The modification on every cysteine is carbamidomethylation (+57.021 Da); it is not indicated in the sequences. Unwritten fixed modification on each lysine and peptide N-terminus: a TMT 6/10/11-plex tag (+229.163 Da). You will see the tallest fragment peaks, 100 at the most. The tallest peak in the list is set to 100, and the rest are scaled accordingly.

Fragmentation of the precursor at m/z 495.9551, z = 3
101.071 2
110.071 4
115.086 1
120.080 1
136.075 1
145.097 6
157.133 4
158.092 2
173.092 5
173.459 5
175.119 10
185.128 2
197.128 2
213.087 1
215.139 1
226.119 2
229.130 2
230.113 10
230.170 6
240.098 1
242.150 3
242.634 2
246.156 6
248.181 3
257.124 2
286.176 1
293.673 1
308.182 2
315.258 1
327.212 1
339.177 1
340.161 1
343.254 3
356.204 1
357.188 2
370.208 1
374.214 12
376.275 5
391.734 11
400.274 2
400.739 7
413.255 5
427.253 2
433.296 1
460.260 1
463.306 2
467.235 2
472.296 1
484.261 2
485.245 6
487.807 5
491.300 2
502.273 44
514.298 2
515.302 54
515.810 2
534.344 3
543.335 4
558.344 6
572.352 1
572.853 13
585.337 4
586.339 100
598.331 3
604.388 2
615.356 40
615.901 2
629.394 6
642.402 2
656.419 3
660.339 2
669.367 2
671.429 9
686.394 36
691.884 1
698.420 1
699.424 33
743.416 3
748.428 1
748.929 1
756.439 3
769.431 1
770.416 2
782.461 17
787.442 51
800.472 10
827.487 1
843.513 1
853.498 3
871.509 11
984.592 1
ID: LGDAITALQQAR
Confidence in the match: firm
Modified residues: only the fixed ones
Elemental formula: C61[13C]4H113N18[15N]O20
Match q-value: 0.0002
Protein match: Tetratricopeptide repeat protein 21B (TTC21B, Q7Z4L5)
Protein positions: 847-858
Protein's organism: Homo sapiens
Measured neutral mass: 1484.843 Da
Annotation:
y1+ +R	175.12
y2+ +A	246.16
y3+ +Q	374.21
y4+ +Q	502.27
y5+ +L	615.36
y5++	308.18
y6+ +A	686.39
y7+ +T	787.44
b1+ +L	343.25
b2+ +G	400.27
b3+ +D	515.30
b4+ +A	586.34
b5+ +I	699.42
b6+ +T	800.47
b7+ +A	871.51
b8+ +L	984.59
y1-NH3+	158.09
y2-NH3+	229.13
y3-H2O+	356.20
y3-NH3+	357.19
y4-H2O+	484.26
y4-NH3+	485.25
y5-NH3+	598.33
y6-NH3+	669.37
y7-H2O+	769.43
y7-NH3+	770.42
b6-H2O+	782.46
b7-H2O+	853.50
a1+	315.26
a4+	558.34
a5+	671.43
a7+	843.51
int TA-CO	145.10
int AI-CO	157.13
int TA	173.09
int AI	185.13
int IT-H2O	197.13
int IT	215.14
int LQ	242.15
int QQ	257.12
int AIT	286.18
int LQQ	370.21
Imm-Q	101.07
intact tag	230.17

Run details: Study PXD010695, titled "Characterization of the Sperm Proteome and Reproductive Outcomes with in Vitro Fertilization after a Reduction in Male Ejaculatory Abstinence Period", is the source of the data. Organism: Homo sapiens. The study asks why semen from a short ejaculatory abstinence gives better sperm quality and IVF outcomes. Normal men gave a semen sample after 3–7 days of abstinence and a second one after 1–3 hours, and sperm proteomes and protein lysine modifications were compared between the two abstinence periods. Experimental condition: material: sperm from semen; clinical group: normal. The peptides come from proteins digested with trypsin. Measured on Orbitrap Fusion (HCD).